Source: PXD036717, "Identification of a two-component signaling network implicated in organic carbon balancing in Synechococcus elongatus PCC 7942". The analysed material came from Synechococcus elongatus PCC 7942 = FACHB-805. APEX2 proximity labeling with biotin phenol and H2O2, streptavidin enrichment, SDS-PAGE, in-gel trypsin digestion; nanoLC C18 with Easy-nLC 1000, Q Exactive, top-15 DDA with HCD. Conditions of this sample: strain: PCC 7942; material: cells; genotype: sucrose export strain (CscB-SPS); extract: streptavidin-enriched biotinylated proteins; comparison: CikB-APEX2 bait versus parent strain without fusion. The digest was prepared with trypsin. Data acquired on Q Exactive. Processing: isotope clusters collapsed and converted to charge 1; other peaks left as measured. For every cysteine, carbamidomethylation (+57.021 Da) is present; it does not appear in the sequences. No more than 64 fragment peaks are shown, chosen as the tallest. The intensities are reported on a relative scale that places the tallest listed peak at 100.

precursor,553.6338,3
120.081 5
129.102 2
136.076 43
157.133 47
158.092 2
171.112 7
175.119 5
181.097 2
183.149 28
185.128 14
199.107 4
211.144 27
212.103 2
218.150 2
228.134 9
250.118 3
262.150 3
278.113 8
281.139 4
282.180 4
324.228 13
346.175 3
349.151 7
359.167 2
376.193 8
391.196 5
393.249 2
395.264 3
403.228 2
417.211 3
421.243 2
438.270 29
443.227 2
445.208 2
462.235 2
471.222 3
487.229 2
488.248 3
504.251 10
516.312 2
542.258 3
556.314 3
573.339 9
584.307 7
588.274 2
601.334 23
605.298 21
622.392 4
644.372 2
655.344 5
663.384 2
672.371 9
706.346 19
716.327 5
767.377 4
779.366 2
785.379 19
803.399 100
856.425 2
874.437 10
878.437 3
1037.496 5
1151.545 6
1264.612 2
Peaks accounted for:
- 175.119: y1 +R
- 262.150: y2 +S
- 376.193: y3 +N
- 504.251: y4 +Q
- 605.298: y5 +T
- 706.346: y6 +T
- 803.399: y7 +P
- 874.437: y8 +A
- 1037.496: y9 +Y
- 1151.545: y10 +N
- 1264.612: y11 +L
- 185.128: b2 +AL
- 282.180: b3 +P
- 395.264: b4 +L
- 622.392: b6 +LN
- 158.092: y1-NH3
- 359.167: y3-NH3
- 487.229: y4-NH3
- 588.274: y5-NH3
- 785.379: y7-H2O
- 856.425: y8-H2O
- 157.133: a2
- 171.112: internal PT-CO
- 181.097: internal PT-H2O
- 183.149: internal LP-CO
- 199.107: internal PT
- 211.144: internal LP
- 228.134: internal LN
- 250.118: internal NY-CO
- 278.113: internal NY
- 324.228: internal LPL
- 349.151: internal NYA
- 391.196: internal LNY
- 438.270: internal PLLN
- 462.235: internal LNYA
- 542.258: internal PTTQN
- 601.334: internal PLLNY
- 672.371: internal PLLNYA
- 136.076: immonium Y
Match: ALPLLNYAPTTQNSR
Probability correct: 0.99
Calculated monoisotopic mass: 1657.8788 Da
Share of listed intensity explained: 86%
Source protein: Phycobilisome rod-core linker polypeptide (Synpcc7942_2030, Q31LK9)
Observed mass: 1657.880 Da
Residues whose order the peaks leave open: A1-L2